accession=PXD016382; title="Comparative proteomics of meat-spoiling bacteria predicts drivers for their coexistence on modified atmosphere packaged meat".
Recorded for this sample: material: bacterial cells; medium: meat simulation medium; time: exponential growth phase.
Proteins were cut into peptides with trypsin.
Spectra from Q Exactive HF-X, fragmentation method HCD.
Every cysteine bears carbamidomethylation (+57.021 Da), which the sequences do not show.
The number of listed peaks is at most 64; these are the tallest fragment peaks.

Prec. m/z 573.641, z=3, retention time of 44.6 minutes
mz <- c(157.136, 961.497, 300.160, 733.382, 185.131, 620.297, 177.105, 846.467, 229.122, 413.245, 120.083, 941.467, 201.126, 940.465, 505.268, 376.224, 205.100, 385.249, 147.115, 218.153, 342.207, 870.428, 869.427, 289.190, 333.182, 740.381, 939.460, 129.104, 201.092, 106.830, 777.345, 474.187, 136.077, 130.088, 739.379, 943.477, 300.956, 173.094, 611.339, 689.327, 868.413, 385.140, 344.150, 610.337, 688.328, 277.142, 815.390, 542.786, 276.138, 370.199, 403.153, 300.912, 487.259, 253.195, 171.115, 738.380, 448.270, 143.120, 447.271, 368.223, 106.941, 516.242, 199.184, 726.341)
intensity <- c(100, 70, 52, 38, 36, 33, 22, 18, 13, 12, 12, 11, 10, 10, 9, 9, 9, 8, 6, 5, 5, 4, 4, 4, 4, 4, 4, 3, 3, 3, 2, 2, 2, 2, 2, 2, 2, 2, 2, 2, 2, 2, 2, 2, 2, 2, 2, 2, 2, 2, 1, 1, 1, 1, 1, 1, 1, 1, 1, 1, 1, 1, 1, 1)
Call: TCDRPFPTTAQIALK, 0.60 / something else, 0.40
Measured neutral mass: 1717.901 Da
Ions assigned: y1 = 147.115, y12^3 = 448.270, b6 = 777.345, y1-NH3 = 130.088, Imm-F = 120.083